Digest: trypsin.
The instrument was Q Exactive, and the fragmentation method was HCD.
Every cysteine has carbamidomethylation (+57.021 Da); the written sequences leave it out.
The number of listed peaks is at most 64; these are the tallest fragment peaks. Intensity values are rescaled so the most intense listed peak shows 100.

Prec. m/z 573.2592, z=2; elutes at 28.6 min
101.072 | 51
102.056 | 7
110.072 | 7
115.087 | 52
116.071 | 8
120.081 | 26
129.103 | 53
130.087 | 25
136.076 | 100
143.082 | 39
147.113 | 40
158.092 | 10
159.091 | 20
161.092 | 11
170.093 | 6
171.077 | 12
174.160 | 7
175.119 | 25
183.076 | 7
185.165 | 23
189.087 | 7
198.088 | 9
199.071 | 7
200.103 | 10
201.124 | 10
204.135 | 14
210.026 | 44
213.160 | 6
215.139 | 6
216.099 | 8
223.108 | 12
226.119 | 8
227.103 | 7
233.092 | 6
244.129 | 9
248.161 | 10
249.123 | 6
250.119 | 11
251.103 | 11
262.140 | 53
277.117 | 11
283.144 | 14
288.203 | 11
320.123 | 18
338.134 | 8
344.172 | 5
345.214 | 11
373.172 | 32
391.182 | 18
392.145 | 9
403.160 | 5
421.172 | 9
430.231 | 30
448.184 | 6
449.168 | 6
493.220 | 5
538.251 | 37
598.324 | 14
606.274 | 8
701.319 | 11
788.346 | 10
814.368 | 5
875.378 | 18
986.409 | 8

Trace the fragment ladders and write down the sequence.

Neutral mass 1144.504 Da (precursor m/z 573.2592, 2+).

Reading the y ions from the C-terminus, with water plus a proton (19.018) as the start:
y1 147.113: +128.095 = K
y2 262.140: +115.027 = D
y3 391.182: +129.042 = E
y4 538.251: +147.069 = F
y5 701.319: +163.068 = Y
y6 788.346: +87.027 = S
y7 875.378: +87.032 = S
Gap from the last y ion to MH+: 270.13 = possibly N + R (order not shown)

Together the steps give (270.13 Da)SSYFEDK, with each open stretch written as its mass.

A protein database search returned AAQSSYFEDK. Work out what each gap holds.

- AAQ: calculated 270.133, observed 270.13
Its calculated mass is 1144.504 Da, and the precursor gives 1144.504.

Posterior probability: 99%
Identified fragments: 147.113 = y_1 +K, 262.140 = y_2 +D, 391.182 = y_3 +E, 538.251 = y_4 +F, 701.319 = y_5 +Y, 788.346 = y_6 +S, 875.378 = y_7 +S, 143.082 = b_2 +AA, 129.103 = y_1-H2O, 130.087 = y_1-NH3, 244.129 = y_2-H2O, 373.172 = y_3-H2O, 986.409 = y_8-NH3, 493.220 = y_8-H2O^2, 115.087 = a_2, 198.088 = QS-H2O internal, 200.103 = AQ internal, 216.099 = QS internal, 223.108 = SY-CO internal, 233.092 = SY-H2O internal, 249.123 = FE-CO internal, 251.103 = SY internal, 277.117 = FE internal, 320.123 = SSY-H2O internal, 338.134 = SSY internal, 392.145 = FED internal, 101.072 = Q immonium, 102.056 = E immonium, 120.081 = F immonium, 136.076 = Y immonium